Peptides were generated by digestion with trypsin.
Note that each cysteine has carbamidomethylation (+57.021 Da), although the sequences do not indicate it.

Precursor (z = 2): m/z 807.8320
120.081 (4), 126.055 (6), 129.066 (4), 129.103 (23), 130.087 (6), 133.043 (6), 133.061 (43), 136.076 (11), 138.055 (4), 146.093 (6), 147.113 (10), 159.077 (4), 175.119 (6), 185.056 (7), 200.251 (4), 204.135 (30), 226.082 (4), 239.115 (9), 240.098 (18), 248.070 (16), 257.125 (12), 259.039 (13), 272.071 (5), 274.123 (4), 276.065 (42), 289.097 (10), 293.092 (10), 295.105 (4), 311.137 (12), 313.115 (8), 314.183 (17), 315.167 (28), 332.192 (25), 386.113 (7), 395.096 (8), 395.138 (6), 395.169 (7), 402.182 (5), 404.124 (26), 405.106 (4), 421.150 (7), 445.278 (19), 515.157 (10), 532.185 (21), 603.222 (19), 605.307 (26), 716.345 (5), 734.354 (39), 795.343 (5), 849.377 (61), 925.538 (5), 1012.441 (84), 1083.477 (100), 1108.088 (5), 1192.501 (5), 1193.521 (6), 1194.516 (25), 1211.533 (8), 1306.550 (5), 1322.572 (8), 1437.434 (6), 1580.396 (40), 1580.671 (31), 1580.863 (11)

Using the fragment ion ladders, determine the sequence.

Precursor m/z = 807.8320, charge = 2+, neutral mass = 1613.649 Da.

Reading from the C-terminal end, the y series starts at water plus a proton (19.018):
y1 147.113: +128.095 = K
y2 204.135: +57.022 = G
y3 332.192: +128.057 = Q
y4 445.278: +113.086 = L/I
y5 605.307: +160.029 = C(+57.02)
y6 734.354: +129.047 = E
y7 849.377: +115.023 = D
y8 1012.441: +163.064 = Y
y9 1083.477: +71.036 = A
y10 1211.533: +128.056 = Q
MH+ exceeds the last y ion by 403.12, corresponding to residues not identified by this step

Starting from a proton (1.007), the b series reads from the N-terminus:
b2 276.065: +275.058 = possibly C(+57.02) + D (order not shown)
b3 404.124: +128.059 = Q
b4 532.185: +128.061 = Q
b5 603.222: +71.037 = A

These steps get as far as [275.058]QQAYDECLQGK, leaving the gaps open. I and L are not distinguished.

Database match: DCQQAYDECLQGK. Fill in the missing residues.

275.058 Da is DC[+57.0215], whose residues add up to 275.058.
The whole peptide comes to 1613.645 Da, against 1613.649 measured.

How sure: secure
Annotation:
129.103  y1-H2O
130.087  y1-NH3
133.043  immonium C(cam)
136.076  immonium Y
147.113  y1
204.135  y2
248.070  a2
257.125  QQ internal
274.123  CL internal
276.065  b2
289.097  CQ internal
314.183  y3-H2O
315.167  y3-NH3
332.192  y3
386.113  b3-H2O
402.182  CLQ internal
404.124  b3
405.106  DEC internal
445.278  y4
515.157  b4-NH3
532.185  b4
603.222  b5
605.307  y5
716.345  y6-H2O
734.354  y6
849.377  y7
1012.441  y8
1083.477  y9
1193.521  y10-H2O
1194.516  y10-NH3
1211.533  y10
1322.572  y11-NH3